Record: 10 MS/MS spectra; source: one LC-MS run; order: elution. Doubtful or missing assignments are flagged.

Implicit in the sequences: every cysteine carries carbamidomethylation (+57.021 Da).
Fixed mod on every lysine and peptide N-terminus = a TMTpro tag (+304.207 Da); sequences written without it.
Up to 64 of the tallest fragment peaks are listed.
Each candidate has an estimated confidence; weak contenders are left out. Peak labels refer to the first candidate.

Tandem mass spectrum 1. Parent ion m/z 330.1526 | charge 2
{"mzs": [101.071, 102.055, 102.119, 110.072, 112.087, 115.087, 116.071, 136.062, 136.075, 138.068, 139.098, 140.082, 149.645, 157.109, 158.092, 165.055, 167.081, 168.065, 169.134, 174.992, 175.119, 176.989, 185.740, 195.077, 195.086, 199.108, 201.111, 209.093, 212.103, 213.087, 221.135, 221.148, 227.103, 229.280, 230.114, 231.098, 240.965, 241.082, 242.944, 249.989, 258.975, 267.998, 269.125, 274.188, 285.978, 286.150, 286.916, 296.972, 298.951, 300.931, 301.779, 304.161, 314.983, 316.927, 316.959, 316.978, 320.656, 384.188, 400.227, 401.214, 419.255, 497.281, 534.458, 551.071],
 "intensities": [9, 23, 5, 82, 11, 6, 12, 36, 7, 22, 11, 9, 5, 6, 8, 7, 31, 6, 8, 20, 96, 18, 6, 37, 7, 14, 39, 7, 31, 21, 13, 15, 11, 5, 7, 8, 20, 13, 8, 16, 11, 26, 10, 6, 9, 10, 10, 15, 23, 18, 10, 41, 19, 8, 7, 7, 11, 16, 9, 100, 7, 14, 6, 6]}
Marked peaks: -
Leading candidate: no peptide assigned

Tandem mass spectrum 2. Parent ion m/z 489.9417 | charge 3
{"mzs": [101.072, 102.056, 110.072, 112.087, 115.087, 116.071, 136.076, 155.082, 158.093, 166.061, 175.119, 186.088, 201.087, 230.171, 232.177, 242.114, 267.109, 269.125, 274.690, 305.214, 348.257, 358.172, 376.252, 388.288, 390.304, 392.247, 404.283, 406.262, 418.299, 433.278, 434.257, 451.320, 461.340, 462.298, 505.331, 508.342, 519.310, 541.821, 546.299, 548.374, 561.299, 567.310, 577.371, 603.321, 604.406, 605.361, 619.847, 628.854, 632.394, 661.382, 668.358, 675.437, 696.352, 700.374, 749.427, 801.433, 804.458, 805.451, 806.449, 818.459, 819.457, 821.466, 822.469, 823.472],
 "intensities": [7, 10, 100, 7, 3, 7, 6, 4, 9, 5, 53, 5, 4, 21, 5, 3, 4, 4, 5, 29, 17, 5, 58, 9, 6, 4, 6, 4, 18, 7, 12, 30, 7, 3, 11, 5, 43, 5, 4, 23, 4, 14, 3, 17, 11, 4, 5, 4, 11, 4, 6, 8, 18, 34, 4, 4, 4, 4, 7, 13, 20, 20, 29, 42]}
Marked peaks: -
Leading candidate: no peptide assigned

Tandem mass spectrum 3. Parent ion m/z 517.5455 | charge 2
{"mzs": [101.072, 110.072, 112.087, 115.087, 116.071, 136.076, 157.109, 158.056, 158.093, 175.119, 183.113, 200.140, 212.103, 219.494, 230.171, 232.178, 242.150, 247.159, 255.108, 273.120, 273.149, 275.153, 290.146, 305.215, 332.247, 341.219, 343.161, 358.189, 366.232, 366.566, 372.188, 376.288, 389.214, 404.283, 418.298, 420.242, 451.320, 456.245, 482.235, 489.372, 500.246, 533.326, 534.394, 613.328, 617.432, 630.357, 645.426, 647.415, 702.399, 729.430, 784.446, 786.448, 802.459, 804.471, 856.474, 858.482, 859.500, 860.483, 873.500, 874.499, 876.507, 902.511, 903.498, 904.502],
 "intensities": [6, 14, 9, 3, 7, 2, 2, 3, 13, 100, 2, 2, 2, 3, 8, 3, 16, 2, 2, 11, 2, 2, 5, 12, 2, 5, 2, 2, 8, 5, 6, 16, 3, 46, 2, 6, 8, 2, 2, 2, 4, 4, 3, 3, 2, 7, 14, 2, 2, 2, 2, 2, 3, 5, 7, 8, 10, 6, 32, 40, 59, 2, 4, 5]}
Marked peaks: -
Leading candidate: unknown

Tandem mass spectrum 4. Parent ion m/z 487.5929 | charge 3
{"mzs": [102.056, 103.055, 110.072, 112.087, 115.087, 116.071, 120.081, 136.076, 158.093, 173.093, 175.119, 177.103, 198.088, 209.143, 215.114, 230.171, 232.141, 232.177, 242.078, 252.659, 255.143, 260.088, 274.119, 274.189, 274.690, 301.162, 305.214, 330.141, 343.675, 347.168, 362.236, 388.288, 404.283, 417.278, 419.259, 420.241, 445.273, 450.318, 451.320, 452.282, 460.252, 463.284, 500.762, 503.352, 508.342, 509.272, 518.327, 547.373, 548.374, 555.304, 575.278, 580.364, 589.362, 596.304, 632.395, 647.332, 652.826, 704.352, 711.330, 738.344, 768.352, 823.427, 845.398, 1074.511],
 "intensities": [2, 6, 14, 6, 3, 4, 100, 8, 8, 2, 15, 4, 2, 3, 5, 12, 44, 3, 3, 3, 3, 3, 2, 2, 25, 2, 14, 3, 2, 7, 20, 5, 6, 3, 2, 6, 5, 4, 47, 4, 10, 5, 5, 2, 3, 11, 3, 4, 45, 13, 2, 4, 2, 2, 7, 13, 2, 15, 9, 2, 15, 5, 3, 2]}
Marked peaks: -
Leading candidate: no reliable match

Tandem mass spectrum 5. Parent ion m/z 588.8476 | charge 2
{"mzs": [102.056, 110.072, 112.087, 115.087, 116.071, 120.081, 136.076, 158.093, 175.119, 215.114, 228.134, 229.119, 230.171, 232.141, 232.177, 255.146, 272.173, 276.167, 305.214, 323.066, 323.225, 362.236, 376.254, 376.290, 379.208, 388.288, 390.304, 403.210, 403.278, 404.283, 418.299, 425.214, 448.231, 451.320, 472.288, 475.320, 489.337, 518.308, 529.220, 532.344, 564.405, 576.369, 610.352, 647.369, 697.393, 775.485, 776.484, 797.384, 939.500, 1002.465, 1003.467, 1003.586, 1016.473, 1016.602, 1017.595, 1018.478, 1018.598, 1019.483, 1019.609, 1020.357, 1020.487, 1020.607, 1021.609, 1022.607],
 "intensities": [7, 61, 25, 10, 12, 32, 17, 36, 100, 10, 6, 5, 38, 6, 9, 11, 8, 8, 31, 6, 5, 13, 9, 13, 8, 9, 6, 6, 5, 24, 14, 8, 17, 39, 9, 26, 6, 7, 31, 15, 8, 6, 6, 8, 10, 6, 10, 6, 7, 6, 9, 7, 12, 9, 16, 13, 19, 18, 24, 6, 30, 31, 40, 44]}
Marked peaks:
* 175.119 = y1
* 158.093 = y1-NH3
* 305.214 = cleaved tag
* 112.087 = R-NH3 immonium
* 255.146 = y2-NH3
* 697.393 = y6-NH3
* 472.288 = y4
* 272.173 = y2
* 102.056 = E immonium
* 576.369 = b3
* 228.134 = y4-NH3++
Leading candidate: SAIESLPR
Match probability: 60%

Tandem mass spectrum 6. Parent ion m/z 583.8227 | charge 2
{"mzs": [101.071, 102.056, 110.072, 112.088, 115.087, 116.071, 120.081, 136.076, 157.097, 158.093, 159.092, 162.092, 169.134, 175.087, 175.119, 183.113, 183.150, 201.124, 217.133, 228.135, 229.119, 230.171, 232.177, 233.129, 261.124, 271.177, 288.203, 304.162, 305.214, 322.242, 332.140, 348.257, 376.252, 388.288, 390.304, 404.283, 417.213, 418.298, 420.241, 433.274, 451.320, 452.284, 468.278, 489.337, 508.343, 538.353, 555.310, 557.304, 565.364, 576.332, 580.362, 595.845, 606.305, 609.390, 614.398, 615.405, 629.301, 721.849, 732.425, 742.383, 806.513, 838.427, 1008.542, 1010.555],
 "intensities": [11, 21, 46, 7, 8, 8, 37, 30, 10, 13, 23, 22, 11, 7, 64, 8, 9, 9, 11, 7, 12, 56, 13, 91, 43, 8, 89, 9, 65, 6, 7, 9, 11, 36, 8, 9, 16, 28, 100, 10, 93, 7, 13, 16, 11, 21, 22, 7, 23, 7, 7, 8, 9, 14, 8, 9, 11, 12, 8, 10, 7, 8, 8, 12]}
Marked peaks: -
Leading candidate: no peptide assigned

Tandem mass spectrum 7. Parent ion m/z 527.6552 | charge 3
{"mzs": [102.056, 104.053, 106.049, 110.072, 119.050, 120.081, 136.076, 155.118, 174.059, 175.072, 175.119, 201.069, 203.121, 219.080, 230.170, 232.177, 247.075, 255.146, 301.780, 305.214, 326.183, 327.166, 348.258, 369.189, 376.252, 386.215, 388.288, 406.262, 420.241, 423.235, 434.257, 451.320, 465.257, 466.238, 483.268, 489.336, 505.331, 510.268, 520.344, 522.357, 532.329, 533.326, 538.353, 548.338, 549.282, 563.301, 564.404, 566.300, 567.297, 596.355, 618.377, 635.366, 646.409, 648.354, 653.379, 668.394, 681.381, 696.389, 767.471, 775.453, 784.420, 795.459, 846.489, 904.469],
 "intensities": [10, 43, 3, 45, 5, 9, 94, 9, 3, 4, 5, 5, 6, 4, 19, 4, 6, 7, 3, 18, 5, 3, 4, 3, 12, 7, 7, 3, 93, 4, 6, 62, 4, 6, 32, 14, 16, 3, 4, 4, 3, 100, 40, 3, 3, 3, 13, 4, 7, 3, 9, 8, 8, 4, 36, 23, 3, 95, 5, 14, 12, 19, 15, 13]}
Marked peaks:
* 451.320 = y1
* 305.214 = cleaved tag
* 489.336 = b2
* 904.469 = b6
* 564.404 = y2
* 376.252 = b1
* 102.056 = E immonium
* 618.377 = b3
* 348.258 = a1
Leading candidate: AIENGDLLK
Match probability: 80%
Probably co-isolated: DLLEAHIPPGGR (3+, m/z 526.97): y1 175.119, y4 386.215, y5 483.268, b2 533.326, y6 596.355, b3 646.409, b4 775.453, b5 846.489

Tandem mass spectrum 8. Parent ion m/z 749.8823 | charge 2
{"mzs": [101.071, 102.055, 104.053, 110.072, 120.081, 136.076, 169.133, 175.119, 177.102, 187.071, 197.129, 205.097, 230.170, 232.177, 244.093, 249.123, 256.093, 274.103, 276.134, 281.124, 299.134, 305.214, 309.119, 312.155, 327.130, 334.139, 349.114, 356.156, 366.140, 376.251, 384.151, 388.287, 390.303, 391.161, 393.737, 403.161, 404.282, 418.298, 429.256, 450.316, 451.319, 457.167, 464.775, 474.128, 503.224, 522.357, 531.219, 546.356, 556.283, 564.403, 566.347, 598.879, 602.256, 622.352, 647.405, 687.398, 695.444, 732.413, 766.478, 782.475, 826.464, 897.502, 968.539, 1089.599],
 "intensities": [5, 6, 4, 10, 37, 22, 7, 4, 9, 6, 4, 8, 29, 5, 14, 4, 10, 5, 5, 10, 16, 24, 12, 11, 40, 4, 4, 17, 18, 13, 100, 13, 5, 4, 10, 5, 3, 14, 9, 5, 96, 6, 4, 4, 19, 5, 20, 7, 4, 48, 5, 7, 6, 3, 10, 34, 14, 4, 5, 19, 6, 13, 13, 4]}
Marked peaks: -
Leading candidate: unidentified

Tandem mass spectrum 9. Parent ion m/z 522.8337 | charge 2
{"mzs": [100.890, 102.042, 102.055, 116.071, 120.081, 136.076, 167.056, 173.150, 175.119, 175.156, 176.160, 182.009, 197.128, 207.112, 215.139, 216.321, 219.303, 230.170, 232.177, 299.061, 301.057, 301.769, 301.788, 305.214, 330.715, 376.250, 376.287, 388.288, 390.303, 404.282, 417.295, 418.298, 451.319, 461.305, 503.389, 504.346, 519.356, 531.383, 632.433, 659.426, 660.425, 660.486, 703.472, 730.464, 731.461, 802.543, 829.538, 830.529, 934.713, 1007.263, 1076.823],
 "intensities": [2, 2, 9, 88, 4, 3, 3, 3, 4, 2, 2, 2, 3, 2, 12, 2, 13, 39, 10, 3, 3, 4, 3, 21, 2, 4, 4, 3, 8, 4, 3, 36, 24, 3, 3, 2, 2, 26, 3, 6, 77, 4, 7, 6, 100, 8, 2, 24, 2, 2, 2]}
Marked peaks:
* 731.461 = b4
* 116.071 = y1
* 660.425 = b3
* 418.298 = b1
* 531.383 = b2
* 830.529 = b5
* 305.214 = cleaved tag
* 215.139 = y2
* 102.055 = E immonium
* 390.303 = a1
* 703.472 = a4
* 503.389 = a2
* 197.128 = y2-H2O
* 632.433 = a3
Leading candidate: LLEAVVP
Match probability: 90%
Modifications: only the fixed ones
Elemental formula: C43[13C]7H86N8[15N]2O13
Order not fixed by the main ion series: none

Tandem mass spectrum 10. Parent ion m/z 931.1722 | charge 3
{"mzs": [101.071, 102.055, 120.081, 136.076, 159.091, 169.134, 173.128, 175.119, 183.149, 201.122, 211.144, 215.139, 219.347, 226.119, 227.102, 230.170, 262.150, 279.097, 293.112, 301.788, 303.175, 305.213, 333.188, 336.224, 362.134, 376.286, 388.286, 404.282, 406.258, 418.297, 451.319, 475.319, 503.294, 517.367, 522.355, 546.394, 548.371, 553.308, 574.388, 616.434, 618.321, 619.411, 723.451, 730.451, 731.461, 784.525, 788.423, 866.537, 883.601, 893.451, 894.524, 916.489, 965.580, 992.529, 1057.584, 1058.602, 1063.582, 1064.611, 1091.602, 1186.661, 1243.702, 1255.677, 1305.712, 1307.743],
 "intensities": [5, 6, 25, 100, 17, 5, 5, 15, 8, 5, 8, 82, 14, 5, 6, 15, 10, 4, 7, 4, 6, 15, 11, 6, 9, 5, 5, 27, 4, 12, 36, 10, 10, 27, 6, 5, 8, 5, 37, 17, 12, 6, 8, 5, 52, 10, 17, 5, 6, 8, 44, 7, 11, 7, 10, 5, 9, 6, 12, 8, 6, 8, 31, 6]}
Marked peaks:
* 136.076 = Y immonium
* 215.139 = y2
* 731.461 = b4
* 894.524 = b5
* 404.282 = b1
* 517.367 = b2
* 616.434 = b3
* 305.213 = cleaved tag
* 965.580 = y9
* 1057.584 = b6
* 183.149 = LP-CO internal
* 211.144 = LP internal
* 293.112 = YE internal
* 227.102 = PE internal
* 102.055 = E immonium
* 376.286 = a1
* 201.122 = SL internal
* 226.119 = PAG internal
* 173.128 = SL-CO internal
* 279.097 = DY internal
Leading candidate: VLVDYYESLTPAGNGRLPEVVPV
Match probability: 75%

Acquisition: Taxon: Arabidopsis thaliana. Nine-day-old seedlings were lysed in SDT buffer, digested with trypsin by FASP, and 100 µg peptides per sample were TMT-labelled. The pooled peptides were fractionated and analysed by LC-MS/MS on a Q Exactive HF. Sample details: material: seedlings; medium: MS solid medium. Proteolysis: trypsin. The peptide ions were fragmented by HCD; the mass spectrometer was Q Exactive HF.